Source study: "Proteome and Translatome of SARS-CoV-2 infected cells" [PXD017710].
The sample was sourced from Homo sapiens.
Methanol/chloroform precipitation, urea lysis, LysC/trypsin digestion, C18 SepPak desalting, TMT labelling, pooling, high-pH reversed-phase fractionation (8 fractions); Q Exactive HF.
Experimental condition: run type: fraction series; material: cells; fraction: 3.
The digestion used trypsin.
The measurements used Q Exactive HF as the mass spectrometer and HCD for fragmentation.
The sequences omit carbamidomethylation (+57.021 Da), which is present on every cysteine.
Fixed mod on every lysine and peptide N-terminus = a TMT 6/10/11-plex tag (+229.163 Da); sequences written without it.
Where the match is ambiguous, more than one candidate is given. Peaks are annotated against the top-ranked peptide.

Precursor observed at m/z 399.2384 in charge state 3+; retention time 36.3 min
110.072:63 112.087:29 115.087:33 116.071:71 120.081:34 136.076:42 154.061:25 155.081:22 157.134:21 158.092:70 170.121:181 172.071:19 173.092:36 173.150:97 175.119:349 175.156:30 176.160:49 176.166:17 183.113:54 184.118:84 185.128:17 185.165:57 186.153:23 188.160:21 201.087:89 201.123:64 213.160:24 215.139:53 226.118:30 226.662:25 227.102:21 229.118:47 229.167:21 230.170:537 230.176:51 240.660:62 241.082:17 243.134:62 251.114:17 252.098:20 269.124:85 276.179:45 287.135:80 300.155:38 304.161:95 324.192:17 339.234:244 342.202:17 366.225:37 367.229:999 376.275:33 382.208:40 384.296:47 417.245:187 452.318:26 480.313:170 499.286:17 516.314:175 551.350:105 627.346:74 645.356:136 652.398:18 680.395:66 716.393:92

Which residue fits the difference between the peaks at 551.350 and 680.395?
The residue mass of glutamate (E) is 129.043, which matches the gap of 129.045.

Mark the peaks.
{"immonium H": 110.072, "immonium R-NH3": 112.087, "int LA-CO": 157.134, "y1-NH3": 158.092, "int AE-CO": 173.092, "y1": 175.119, "b1 2+": 184.118, "int LA": 185.128, "int VL-CO": 185.165, "int AE": 201.087, "int EV-CO": 201.123, "int VL": 213.160, "int LE-CO": 215.139, "int EV": 229.118, "whole tag": 230.170, "b2 2+": 240.660, "int LE": 243.134, "b3 2+": 276.179, "y2-NH3": 287.135, "int AEV": 300.155, "y2": 304.161, "int EVL-H2O": 324.192, "a1": 339.234, "int EVL": 342.202, "b1": 367.229, "y3": 417.245, "a2": 452.318, "b2": 480.313, "y4-NH3": 499.286, "y4": 516.314, "b3": 551.350, "y5-H2O": 627.346, "y5": 645.356, "a4": 652.398, "b4": 680.395, "y6": 716.393}

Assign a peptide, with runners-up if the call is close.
{"HLAEVLER": "99%"}

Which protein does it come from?
E3 ubiquitin-protein ligase BRE1A (RNF20, Q5VTR2), residues 291 to 298.

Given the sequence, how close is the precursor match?
The calculated value is m/z 399.2381, and the resulting error is +0.8 ppm.